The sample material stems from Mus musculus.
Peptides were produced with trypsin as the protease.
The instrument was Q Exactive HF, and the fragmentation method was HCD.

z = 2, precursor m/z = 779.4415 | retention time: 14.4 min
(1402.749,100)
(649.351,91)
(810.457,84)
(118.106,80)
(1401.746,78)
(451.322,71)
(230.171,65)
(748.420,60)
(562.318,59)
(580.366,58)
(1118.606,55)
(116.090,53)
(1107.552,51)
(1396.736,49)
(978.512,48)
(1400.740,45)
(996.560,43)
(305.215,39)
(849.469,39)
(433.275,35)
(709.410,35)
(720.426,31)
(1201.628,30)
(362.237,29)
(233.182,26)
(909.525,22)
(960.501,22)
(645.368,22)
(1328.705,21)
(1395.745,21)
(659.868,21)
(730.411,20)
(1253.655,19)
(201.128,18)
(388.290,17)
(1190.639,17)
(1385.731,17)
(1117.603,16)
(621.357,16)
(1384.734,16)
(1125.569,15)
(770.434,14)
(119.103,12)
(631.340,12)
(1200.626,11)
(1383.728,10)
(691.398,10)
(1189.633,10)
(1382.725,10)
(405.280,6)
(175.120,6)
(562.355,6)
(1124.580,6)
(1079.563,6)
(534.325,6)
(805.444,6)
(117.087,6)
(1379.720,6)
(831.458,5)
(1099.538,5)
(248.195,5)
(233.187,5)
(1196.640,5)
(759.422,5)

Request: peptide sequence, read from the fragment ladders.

Precursor neutral mass is 1556.868 Da (m/z 779.4415, charge state 2+).

Starting from water plus a proton (19.018), the y series reads from the C-terminus:
y1 451.322: +432.304 = K(+304.21)
y2 580.366: +129.044 = E
y3 709.410: +129.044 = E
y4 810.457: +101.047 = T
y5 909.525: +99.068 = V
y6 996.560: +87.035 = S
y8 1196.640: +200.080 = a gap consistent with A + E, or C + P
Remainder from the last y ion to MH+: 361.24 = G with the terminal +304.21

b ladder, read from the N-terminal end, beginning with a proton (1.007):
b1 362.237: +361.230 = G with the terminal +304.21
b2 433.275: +71.038 = A
b3 562.318: +129.043 = E
b4 649.351: +87.033 = S
b5 748.420: +99.069 = V
b6 849.469: +101.049 = T
b7 978.512: +129.043 = E
b8 1107.552: +129.040 = E
The whole peptide (MH+ - H2O) lies 432.31 above the last b ion, matching K(+304.21)

The matched peptide reads [TMTpro]-GAESVTEEK[TMTpro] and has a calculated mass of 1556.854 Da.

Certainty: very strong, 99%
Ions assigned: cleaved tag 305.22; b1 362.24; a2 405.28; b2 433.28; y1 451.32; a3 534.33; b3 562.32; y2-H2O 562.36; y2 580.37; a4 621.36; b4-H2O 631.34; b4 649.35; y3-H2O 691.40; y3 709.41; a5 720.43; b5-H2O 730.41; b5 748.42; parent-H2O²⁺ 770.43; y4 810.46; b6-H2O 831.46; b6 849.47; y5 909.53; b7-H2O 960.50; b7 978.51; y6 996.56; a8 1079.56; b8 1107.55; y8 1196.64